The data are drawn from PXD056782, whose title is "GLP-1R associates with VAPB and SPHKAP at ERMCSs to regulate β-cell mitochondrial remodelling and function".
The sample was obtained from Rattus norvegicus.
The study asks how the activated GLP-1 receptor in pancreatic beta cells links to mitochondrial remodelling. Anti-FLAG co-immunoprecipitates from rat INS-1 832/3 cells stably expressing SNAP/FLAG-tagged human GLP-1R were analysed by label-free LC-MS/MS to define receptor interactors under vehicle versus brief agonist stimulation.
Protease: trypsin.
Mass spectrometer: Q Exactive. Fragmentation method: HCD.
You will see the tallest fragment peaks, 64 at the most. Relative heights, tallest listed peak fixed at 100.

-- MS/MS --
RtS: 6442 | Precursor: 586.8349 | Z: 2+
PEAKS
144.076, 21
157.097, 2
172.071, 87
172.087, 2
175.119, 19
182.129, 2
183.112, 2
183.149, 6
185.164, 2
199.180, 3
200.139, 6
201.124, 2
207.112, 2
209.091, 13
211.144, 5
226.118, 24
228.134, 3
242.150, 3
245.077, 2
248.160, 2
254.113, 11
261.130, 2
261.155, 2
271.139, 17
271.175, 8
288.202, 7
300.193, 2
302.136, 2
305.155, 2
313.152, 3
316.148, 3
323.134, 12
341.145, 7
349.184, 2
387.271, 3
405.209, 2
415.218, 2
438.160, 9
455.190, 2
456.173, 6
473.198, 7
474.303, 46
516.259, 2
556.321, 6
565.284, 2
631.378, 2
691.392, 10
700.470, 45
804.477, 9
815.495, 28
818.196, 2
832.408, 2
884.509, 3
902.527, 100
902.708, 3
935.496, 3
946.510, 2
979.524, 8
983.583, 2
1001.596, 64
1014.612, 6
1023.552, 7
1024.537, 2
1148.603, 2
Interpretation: [Carbamyl]-QVSDLISVLR - highly likely, 85%
Modified residues: carbamylation on the N-terminus | Matched intensity: 73% | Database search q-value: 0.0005 | Protein: Probable ATP-dependent RNA helicase DDX5 (Ddx5, A0A8I6G4Y3) | Location: 454-463 | Precursor neutral mass: 1171.655 Da | Order taken from the database: none
Labelled peaks: 144.076 a1; 172.071 b1; 175.119 y1; 183.112 int(IS-H2O); 201.124 int(IS); 254.113 b2-NH3; 271.139 b2; 271.175 y2-NH3; 288.202 y2; 300.193 int(ISV); 302.136 int(VSD); 316.148 int(SDL); 341.145 b3-NH3; 387.271 y3; 415.218 int(VSDL); 455.190 b4-H2O; 456.173 b4-NH3; 473.198 b4; 474.303 y4; 700.470 y6; 815.495 y7; 902.527 y8; 983.583 y9-H2O; 1001.596 y9